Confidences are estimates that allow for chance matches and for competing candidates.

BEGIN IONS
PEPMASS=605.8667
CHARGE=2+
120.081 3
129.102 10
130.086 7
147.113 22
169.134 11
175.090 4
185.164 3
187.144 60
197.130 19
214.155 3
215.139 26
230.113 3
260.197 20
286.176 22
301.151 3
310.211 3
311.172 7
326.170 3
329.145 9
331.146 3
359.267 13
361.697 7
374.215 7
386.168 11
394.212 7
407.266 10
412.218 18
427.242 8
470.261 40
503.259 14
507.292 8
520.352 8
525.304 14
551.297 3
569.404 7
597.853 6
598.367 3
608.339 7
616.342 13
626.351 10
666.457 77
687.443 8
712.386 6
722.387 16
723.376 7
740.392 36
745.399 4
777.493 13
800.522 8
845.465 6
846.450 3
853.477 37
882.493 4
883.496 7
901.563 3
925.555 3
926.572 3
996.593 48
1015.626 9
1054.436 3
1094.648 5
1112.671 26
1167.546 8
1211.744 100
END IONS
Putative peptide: TIAMQPPLVIK (secure)
Theoretical neutral mass: 1209.7155 Da | Precursor error: +2.7 ppm | Bonds covered: 7 of 10 | Precursor neutral mass: 1209.719 Da
Peak identities:
- y1-H2O, 129.102
- y1-NH3, 130.086
- y1, 147.113
- a2, 187.144
- b2-H2O, 197.130
- b2, 215.139
- y2, 260.197
- b3, 286.176
- internal PLV, 310.211
- internal AMQ, 331.146
- y3, 359.267
- internal PPLV, 407.266
- internal PPLVI, 520.352
- y5, 569.404
- y6, 666.457
- y7-NH3, 777.493
- y8, 925.555
- y9, 996.593

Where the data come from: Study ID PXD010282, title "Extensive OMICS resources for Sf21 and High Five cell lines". The study covers Spodoptera frugiperda and Trichoplusia ni. Sample conditions: strain: High Five; material: cells; extract: tryptic peptides, high pH reversed-phase prefractionated; method: MaxQuant Andromeda peak list, HCD FTMS. Protease: trypsin. Peaks come from MaxQuant's processed lists, in which most multiply charged fragments are given as 1+.